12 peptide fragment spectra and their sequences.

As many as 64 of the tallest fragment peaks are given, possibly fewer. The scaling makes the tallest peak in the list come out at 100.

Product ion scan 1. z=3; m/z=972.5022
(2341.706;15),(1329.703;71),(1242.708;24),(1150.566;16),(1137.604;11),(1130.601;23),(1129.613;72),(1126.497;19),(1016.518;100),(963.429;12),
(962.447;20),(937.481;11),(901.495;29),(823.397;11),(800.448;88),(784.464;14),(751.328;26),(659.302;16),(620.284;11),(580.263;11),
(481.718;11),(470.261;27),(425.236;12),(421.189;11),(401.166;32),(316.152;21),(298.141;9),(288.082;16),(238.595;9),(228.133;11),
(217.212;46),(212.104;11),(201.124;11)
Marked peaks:
- 800.45: y8
- 901.50: y9 +T
- 1016.52: y10 +D
- 1129.61: y11 +I
- 1242.71: y12 +I
- 1329.70: y13 +S
- 421.19: b3 +FIC[+57.0215]
- 620.28: b5 +AQ
- 751.33: b6 +M
- 316.15: y3-NH3
- 201.12: internal SI
- 212.10: internal PN
- 425.24: internal PVLD
Top candidate: FIC[+57.0215]AQMPNPVLDSISIIDTPGILSGEK 90%
Monoisotopic mass: 2914.4820 Da
Intensity explained: 59%

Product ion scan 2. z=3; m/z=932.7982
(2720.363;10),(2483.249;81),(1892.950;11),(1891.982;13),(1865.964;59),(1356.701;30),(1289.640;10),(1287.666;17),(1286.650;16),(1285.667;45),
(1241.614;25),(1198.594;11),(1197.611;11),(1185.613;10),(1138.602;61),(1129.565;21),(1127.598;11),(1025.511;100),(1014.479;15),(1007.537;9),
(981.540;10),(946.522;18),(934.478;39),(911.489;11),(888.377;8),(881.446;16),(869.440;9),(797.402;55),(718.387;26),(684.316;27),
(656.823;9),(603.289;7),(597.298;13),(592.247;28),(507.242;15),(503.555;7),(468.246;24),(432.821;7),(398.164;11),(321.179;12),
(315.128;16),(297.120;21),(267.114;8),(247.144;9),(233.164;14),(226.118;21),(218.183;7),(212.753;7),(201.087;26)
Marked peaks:
- 321.18: y3 +SSK
- 468.25: y4 +F
- 597.30: y5 +E
- 684.32: y6 +S
- 797.40: y7 +L
- 1025.51: y9 +DI
- 1138.60: y10 +L
- 1285.67: y11 +F
- 1356.70: y12 +A
- 1241.61: y23²⁺
- 201.09: b2 +EA
- 315.13: b3 +N
- 1289.64: y24-H2O²⁺
- 297.12: b3-H2O
- 226.12: internal PQ
- 398.16: internal PQGD
- 592.25: internal PQGDGH
Top candidate: EANPQGDGHPPLNLAFLDILSEFSSK 90%
Monoisotopic mass: 2795.3766 Da
Intensity explained: 50%

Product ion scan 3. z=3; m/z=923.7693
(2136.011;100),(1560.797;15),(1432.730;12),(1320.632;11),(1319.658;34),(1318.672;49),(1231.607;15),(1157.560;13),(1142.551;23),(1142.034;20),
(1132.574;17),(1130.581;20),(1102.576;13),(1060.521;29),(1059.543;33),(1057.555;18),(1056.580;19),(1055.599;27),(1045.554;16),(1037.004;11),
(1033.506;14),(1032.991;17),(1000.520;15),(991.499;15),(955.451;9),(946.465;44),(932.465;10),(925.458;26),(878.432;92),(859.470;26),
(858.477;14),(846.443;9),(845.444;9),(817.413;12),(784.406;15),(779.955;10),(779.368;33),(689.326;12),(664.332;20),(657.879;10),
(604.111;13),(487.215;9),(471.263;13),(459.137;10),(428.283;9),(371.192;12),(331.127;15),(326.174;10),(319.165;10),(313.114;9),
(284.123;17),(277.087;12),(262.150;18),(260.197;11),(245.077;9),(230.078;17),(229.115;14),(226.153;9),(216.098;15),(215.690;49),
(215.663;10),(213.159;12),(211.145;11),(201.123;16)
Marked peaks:
- 260.20: y2 +IK
- 817.41: y6
- 946.47: y7 +E
- 1059.54: y8 +L
- 1130.58: y9 +A
- 1231.61: y10 +T
- 1318.67: y11 +S
- 1560.80: y13 +EL
- 1032.99: y17²⁺
- 2136.01: y18 +A
- 1142.03: y19²⁺ +F
- 487.22: b5
- 313.11: internal DNT-H2O
- 331.13: internal DNT
Top candidate: GVDNTFADELM[+15.9949]ELSTALEHQEYIK 90%
Monoisotopic mass: 2768.2851 Da
Intensity explained: 30%

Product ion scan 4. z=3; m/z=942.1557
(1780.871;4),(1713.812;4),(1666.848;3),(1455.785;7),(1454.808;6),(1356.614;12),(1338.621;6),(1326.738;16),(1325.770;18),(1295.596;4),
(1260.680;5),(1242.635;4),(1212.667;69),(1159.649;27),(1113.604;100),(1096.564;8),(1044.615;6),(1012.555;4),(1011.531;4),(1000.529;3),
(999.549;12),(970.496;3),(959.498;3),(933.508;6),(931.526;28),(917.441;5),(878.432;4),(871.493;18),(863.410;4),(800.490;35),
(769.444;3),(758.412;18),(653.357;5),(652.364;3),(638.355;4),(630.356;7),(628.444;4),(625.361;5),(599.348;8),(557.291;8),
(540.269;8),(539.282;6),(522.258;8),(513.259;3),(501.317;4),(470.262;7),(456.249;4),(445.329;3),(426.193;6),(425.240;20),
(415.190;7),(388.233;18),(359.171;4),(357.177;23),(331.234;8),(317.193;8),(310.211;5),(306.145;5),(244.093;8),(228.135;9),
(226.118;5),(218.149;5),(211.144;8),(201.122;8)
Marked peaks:
- 218.15: y2 +AK
- 331.23: y3 +L
- 628.44: y6 +ALI
- 800.49: y8 +GD
- 931.53: y9 +M
- 1044.62: y10 +L
- 1159.65: y11 +D
- 306.15: b3 +AAY
- 1356.61: b12
- 1780.87: b16
- 201.12: y2-NH3
- 1338.62: b12-H2O
- 244.09: internal GDA
- 310.21: internal PLV
- 357.18: internal GDAL
- 425.24: internal PLVD
Top candidate: AAYSFYNVHTTTPLVDLMGDALILAK 90%
Monoisotopic mass: 2823.4517 Da
Intensity explained: 30%

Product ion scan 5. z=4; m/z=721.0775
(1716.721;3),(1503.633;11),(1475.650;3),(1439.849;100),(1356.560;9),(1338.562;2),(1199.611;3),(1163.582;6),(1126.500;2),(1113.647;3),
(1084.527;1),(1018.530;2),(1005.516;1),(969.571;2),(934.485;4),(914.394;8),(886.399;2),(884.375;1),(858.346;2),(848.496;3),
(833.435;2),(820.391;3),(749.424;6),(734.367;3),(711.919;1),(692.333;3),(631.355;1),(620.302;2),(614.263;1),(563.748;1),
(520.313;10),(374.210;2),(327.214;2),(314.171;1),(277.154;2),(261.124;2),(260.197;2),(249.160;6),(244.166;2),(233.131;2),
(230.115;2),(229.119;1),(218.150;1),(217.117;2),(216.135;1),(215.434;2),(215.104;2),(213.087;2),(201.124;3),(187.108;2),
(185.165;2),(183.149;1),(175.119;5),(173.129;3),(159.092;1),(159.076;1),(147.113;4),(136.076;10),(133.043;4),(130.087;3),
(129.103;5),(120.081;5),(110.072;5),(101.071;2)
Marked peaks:
- 147.11: y1 +K
- 260.20: y2 +L
- 520.31: y4 +PY
- 749.42: y6 +TQ
- 848.50: y7 +V
- 914.39: b7
- 563.75: b9²⁺ +PD
- 614.26: b10²⁺ +T
- 1356.56: b11 +E
- 1503.63: b12 +F
- 858.35: b14²⁺ +PD
- 129.10: y1-H2O
- 130.09: y1-NH3
- 631.36: y5-NH3
- 1338.56: b11-H2O
- 886.40: a7
- 374.21: internal PYL
- 101.07: Imm-Q
- 110.07: Imm-H
- 120.08: Imm-F
- 133.04: Imm-C(cam)
- 136.08: Imm-Y
Top candidate: YC[+57.0215]RPEAHPDTEFPDTGC[+57.0215]VTQPYLK 90%
Monoisotopic mass: 2880.2847 Da
Intensity explained: 34%

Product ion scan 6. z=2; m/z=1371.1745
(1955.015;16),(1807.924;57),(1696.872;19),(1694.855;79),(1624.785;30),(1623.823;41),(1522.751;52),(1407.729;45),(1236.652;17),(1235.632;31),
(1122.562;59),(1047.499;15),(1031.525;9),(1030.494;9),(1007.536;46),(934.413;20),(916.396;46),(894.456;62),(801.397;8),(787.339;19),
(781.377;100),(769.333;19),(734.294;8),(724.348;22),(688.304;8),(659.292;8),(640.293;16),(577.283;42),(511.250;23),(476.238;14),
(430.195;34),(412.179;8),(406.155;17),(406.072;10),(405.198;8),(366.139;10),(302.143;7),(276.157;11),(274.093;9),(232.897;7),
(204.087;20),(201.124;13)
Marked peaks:
- 276.16: y2 +EK
- 405.20: y3 +E
- 476.24: y4 +A
- 577.28: y5 +T
- 724.35: y6 +F
- 781.38: y7 +G
- 894.46: y8 +L
- 1007.54: y9 +I
- 1122.56: y10 +D
- 1235.63: y11 +I
- 1407.73: y13 +TA
- 1522.75: y14 +D
- 1623.82: y15 +T
- 1694.86: y16 +A
- 1807.92: y17 +I
- 1955.02: y18 +F
- 201.12: b2 +SI
- 430.20: b4 +ND
- 787.34: b7 +VEE
- 934.41: b8 +F
- 1047.50: b9 +I
- 412.18: b4-H2O
- 511.25: b5-H2O
- 640.29: b6-H2O
- 769.33: b7-H2O
- 916.40: b8-H2O
Top candidate: SINDVEEFIATDTAIDILGFTAEEK 99%
Monoisotopic mass: 2740.3331 Da
Intensity explained: 82%

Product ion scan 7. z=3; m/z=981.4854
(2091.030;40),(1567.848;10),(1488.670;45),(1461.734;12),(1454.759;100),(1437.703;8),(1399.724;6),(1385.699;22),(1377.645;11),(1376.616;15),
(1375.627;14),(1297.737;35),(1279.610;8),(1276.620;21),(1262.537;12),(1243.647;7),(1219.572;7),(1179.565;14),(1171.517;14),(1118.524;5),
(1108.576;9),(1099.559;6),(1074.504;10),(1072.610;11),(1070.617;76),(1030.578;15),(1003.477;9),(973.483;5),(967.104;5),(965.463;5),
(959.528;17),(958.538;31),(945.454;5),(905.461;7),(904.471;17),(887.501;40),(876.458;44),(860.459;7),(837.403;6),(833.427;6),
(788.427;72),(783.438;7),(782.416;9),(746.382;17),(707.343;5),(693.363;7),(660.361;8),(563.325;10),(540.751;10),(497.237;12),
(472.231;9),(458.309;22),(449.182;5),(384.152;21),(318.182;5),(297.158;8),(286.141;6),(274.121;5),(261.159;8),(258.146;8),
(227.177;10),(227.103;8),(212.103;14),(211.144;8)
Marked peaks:
- 458.31: y4
- 660.36: y6 +SD
- 788.43: y8 +GA
- 887.50: y9 +V
- 958.54: y10 +A
- 1243.65: y13 +GDI
- 1454.76: y15 +PN
- 1567.85: y16 +L
- 211.14: b2 +LP
- 782.42: b7
- 1488.67: b12
- 286.14: internal GDI
- 297.16: internal PAQ
- 384.15: internal PNGD
- 497.24: internal PNGDI
Top candidate: LPAQSVWC[+57.0215]C[+57.0215]C[+57.0215]ILPNGDIAVGASDGIIR 90%
Monoisotopic mass: 2941.4249 Da
Intensity explained: 39%

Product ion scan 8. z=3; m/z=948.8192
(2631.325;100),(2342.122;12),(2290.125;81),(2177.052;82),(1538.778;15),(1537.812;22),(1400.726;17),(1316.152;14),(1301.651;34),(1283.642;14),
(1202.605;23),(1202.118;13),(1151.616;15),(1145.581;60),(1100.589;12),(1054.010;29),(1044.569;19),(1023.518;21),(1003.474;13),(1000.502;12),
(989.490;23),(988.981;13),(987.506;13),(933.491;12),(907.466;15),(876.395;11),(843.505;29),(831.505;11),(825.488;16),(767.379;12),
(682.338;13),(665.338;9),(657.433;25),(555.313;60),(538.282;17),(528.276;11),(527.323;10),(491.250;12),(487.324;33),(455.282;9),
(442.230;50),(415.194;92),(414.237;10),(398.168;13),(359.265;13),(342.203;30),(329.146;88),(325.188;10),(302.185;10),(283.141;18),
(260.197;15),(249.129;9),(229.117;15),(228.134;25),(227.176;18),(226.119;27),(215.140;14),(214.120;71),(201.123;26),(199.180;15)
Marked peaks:
- 260.20: y2 +LK
- 359.27: y3 +V
- 487.32: y4 +Q
- 657.43: y6 +AV
- 843.51: y7 +W
- 1301.65: y11
- 1400.73: y12 +V
- 1537.81: y13 +H
- 907.47: y15²⁺ +FE
- 988.98: y16²⁺ +Y
- 2177.05: y18 +AE
- 2290.13: y19 +I
- 1145.58: y19²⁺
- 1202.12: y20²⁺ +L
- 2631.33: y22 +DL
- 1316.15: y22²⁺
- 214.12: b2 +NV
- 329.15: b3 +D
- 442.23: b4 +L
- 555.31: b5 +L
- 1283.64: y11-H2O
- 538.28: b5-NH3
- 414.24: a4
- 199.18: internal LL-CO
- 201.12: internal DL-CO
- 227.18: internal LL
- 228.13: internal VQ
- 229.12: internal DL
- 342.20: internal DLL
- 989.49: y16²⁺ 13C
Top candidate: NVDLLIAEYFEHVEEAEWAVQVLK 99%
Monoisotopic mass: 2843.4382 Da
Intensity explained: 67%

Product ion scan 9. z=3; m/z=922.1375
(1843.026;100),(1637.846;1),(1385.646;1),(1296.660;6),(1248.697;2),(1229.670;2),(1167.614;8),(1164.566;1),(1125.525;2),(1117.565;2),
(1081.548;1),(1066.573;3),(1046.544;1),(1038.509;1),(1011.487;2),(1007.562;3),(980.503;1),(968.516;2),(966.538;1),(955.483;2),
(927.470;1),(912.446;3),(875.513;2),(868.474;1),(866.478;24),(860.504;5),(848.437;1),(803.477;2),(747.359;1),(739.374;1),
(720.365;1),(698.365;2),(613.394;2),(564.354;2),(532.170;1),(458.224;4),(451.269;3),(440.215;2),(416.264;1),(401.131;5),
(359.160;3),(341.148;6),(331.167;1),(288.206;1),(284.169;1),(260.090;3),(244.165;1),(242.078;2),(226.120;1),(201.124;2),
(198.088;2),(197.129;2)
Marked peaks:
- 284.17: y2 +HK
- 866.48: y8
- 1066.57: y10 +TV
- 1167.61: y11 +T
- 1296.66: y12 +E
- 1637.85: y16
- 260.09: b3 +DGS
- 359.16: b4 +V
- 458.22: b5 +V
- 927.47: b10
- 242.08: b3-H2O
- 341.15: b4-H2O
- 440.22: b5-H2O
- 1038.51: b11-H2O
Top candidate: DGSVVVDLAAEAGGNIETTVPGELSVHK 90%
Monoisotopic mass: 2763.3927 Da
Intensity explained: 29%

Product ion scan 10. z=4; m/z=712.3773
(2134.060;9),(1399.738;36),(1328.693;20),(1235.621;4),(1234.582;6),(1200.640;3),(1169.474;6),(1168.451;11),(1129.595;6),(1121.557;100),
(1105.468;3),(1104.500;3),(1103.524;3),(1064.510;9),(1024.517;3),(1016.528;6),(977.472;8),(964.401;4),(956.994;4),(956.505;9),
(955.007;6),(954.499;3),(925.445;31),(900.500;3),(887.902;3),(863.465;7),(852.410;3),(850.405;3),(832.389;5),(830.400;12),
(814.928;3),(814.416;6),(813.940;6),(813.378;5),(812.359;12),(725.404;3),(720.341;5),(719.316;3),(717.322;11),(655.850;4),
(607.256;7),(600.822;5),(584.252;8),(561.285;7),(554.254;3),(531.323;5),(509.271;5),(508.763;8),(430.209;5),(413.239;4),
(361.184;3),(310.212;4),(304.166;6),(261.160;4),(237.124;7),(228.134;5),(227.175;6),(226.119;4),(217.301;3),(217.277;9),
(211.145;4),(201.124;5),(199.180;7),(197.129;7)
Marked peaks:
- 584.25: y4
- 812.36: y6 +VE
- 925.45: y7 +L
- 1024.52: y8 +V
- 1121.56: y9 +P
- 561.29: y9²⁺
- 719.32: b6
- 832.39: b7 +I
- 1016.53: b9 +IA
- 508.76: b9²⁺
- 1129.60: b10 +L
- 1200.64: b11 +A
- 600.82: b11²⁺
- 1328.69: b12 +Q
- 1399.74: b13 +A
- 813.94: b15²⁺ +LN
- 863.47: b16²⁺ +V
- 814.93: y14-H2O²⁺
- 655.85: b12-H2O²⁺
- 197.13: internal VP
- 199.18: internal II-CO
- 227.18: internal II
- 228.13: internal LN
- 310.21: internal PVL
Top candidate: ESDHIHIIALAQALNVPVLVEYMDR 99%
Monoisotopic mass: 2845.4796 Da
Intensity explained: 58%

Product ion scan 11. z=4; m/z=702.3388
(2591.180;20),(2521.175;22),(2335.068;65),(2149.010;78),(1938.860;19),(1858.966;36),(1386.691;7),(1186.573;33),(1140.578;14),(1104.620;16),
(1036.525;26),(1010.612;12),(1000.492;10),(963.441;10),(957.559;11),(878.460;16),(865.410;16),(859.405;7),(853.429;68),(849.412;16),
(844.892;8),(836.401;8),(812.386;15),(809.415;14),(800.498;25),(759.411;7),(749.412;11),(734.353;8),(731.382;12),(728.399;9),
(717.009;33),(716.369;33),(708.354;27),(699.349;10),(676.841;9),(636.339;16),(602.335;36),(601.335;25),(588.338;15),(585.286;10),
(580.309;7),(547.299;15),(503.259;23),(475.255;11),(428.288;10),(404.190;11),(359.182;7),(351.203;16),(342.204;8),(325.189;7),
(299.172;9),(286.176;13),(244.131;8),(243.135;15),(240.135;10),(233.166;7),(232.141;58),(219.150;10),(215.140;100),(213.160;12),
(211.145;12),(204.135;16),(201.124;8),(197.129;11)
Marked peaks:
- 232.14: y2 +GR
- 404.19: y4 +GD
- 503.26: y5 +V
- 602.34: y6 +V
- 716.37: y7 +N
- 853.43: y8 +H
- 1000.49: y9 +F
- 1186.57: y10 +W
- 1938.86: y16
- 2149.01: y18 +PI
- 717.01: y18³⁺
- 2335.07: y20 +GE
- 2521.18: y22 +SV
- 215.14: b2 +TL
- 286.18: b3 +A
- 699.35: y7-NH3
- 836.40: y8-NH3
- 585.29: y10-NH3²⁺
- 197.13: b2-H2O
- 211.15: internal PI
- 244.13: internal SVG
- 325.19: internal PIN
Top candidate: TLASVGEPINHEAWDWFHNVVGDGR 99%
Monoisotopic mass: 2805.3259 Da
Intensity explained: 54%

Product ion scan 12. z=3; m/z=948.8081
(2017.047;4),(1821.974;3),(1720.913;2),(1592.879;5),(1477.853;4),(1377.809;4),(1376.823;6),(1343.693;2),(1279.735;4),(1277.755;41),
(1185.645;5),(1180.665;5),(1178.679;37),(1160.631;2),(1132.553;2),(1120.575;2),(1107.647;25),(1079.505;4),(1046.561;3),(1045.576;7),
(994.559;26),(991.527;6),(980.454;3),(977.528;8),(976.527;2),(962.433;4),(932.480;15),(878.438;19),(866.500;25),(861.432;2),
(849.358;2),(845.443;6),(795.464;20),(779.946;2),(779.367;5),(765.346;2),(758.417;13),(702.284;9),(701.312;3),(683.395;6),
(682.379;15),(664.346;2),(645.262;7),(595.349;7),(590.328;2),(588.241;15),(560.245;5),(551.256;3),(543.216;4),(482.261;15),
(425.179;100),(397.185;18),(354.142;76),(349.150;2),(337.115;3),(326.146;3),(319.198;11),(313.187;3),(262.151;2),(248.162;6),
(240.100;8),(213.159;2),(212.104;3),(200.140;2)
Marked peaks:
- 248.16: y2 +TK
- 319.20: y3 +A
- 482.26: y4 +Y
- 595.35: y5 +L
- 682.38: y6 +S
- 795.46: y7 +L
- 866.50: y8 +A
- 994.56: y9 +Q
- 1107.65: y10 +L
- 1178.68: y11 +A
- 1277.76: y12 +V
- 1376.82: y13 +V
- 1477.85: y14 +T
- 1592.88: y15 +D
- 1821.97: y17 +TQ
- 240.10: b2 +[-17.0265]-QQ
- 354.14: b3 +N
- 425.18: b4 +A
- 588.24: b5 +Y
- 645.26: b6 +G
- 702.28: b7 +G
- 849.36: b8 +F
- 977.53: y9-NH3
- 1120.58: y22-NH3²⁺
- 337.12: b3-NH3
- 212.10: a2
- 326.15: a3
- 397.19: a4
- 560.25: a5
- 313.19: internal ALQ
- 349.15: internal NAY
Top candidate: [-17.0265]-QQNAYGGFSSTQDTVVALQALSLYATK 99%
Monoisotopic mass: 2843.3978 Da
Intensity explained: 77%

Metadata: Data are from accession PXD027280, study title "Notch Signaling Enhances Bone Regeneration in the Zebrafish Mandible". Sample species: Danio rerio. The study asks how Notch signaling affects bone regeneration after mandibular injury in zebrafish, using pharmacological Notch inhibition and conditional transgenic Notch stimulation. Proteomics of the regenerating mandible tissue was used to examine how Notch shapes the metabolic landscape of the callus. The digestion used trypsin. The peptides were measured on Q Exactive HF. Processing: isotope clusters collapsed and converted to charge 1; other peaks left as measured.